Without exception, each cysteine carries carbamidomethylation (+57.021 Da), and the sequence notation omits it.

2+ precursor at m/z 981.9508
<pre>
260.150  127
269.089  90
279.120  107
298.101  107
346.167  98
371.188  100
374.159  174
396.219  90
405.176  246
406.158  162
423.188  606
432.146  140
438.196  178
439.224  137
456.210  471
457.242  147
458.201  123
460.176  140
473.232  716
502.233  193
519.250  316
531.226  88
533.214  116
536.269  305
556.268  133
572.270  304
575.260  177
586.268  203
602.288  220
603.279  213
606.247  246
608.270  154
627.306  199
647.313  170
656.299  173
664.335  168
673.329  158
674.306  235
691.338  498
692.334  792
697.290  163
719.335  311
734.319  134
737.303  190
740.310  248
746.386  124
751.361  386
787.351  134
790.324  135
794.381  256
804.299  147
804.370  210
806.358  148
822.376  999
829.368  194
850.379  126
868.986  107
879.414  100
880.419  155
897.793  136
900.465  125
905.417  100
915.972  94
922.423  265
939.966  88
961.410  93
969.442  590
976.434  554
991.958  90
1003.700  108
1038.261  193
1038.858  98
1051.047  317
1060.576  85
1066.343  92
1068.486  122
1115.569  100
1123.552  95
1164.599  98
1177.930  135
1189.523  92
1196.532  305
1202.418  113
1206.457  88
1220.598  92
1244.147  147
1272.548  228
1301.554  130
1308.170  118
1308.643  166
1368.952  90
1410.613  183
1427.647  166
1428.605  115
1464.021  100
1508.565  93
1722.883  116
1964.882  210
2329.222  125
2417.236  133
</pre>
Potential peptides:
#1 ATSNVFAMFDQSQIQEF (0.99)
Formula: C87H127N21O29S; Precursor mass error: +2.1 ppm; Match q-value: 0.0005; Specificity: one end was not made by the enzyme; Order not shown by the fragments: A1-N4, F6-A7, Q15-F17
Explained peaks:
* 371.188 = internal IQE
* 374.159 = b4
* 405.176 = y3-H2O
* 406.158 = y3-NH3
* 423.188 = y3
* 456.210 = b5-NH3
* 473.232 = b5
* 519.250 = y4-NH3
* 536.269 = y4
* 602.288 = b6-H2O
* 603.279 = b6-NH3
* 664.335 = y5
* 673.329 = b7-H2O
* 674.306 = b7-NH3
* 691.338 = b7
* 734.319 = y6-NH3
* 751.361 = y6
* 794.381 = a8
* 804.370 = b8-H2O
* 822.376 = b8
* 879.414 = y7
* 969.442 = b9
* 976.434 = y8-H2O
* 1272.548 = y10
* 1410.613 = b13-NH3

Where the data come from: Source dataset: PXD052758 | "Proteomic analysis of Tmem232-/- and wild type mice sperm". The biological source of the sample is Mus musculus. Sample details: material: sperm from caudal epididymis; time: 8 weeks old; multiplexed genotypes: Tmem232 knockout and wild type. Proteins were cut into peptides with trypsin. Source instrument: timsTOF Pro. Fragment peaks have been charge-reduced to 1+ wherever their charge could be determined.